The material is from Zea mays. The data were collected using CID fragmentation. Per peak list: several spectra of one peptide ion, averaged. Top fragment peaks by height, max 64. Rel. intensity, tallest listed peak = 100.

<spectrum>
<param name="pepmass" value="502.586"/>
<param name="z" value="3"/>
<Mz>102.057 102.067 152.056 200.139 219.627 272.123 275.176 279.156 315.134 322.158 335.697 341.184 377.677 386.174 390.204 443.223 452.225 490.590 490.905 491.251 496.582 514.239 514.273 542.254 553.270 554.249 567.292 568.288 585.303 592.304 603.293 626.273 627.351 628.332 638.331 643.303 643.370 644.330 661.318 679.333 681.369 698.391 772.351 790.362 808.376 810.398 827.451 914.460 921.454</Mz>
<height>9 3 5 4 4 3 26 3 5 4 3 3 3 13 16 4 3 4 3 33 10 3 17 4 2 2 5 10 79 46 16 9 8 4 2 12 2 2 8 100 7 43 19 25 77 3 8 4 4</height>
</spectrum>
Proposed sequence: AKNEAALESTTDAGK
Conf.: 0.99
PTMs: none | Calculated monoisotopic mass: 1504.7369 Da
What each peak is: imm E (102.057) | b2 (200.139) | internal EAA (272.123) | y3 (275.176) | internal NEA (315.134) | b7-NH3(2+) (341.184) | internal NEAA (386.174) | y4 (390.204) | b4 (443.223) | y9-H2O(2+) (452.225) | y5 (491.251) | p-H2O(3+) (496.582) | b5 (514.273) | b6-H2O (567.292) | b6-NH3 (568.288) | b6 (585.303) | y6 (592.304) | b13-NH3(2+) (643.303) | y7-H2O (661.318) | y7 (679.333) | b7-NH3 (681.369) | b7 (698.391) | y8-H2O (790.362) | y8 (808.376) | b8-NH3 (810.398) | b8 (827.451) | b9 (914.460) | y9 (921.454)